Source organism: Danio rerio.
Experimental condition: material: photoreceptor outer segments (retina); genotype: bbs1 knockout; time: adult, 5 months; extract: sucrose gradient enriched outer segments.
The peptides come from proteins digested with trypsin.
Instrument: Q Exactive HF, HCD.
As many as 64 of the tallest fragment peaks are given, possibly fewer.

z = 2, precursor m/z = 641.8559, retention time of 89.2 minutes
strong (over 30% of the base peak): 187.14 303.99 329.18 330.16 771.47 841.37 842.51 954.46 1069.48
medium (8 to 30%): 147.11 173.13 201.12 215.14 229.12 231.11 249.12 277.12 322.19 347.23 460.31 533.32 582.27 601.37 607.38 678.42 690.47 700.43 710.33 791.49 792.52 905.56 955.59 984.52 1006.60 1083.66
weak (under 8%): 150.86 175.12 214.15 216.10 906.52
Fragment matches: 147.11 (y1), 249.12 (a2), 277.12 (b2), 347.23 (y3), 460.31 (y4), 607.38 (y5), 678.42 (y6), 791.49 (y7), 905.56 (y8), 1006.60 (y9)
Top candidate: EFTNLAFITVK
Assignment confidence: 0.99
Next best: none found
Modifications: none
Molecular formula: C61H95N13O17
Theoretical neutral mass: 1281.6969 Da
Precursor mass error: +0.3 ppm
Matched intensity: 17%
Cleavages seen: 8 of 10
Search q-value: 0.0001
Taxon: Danio rerio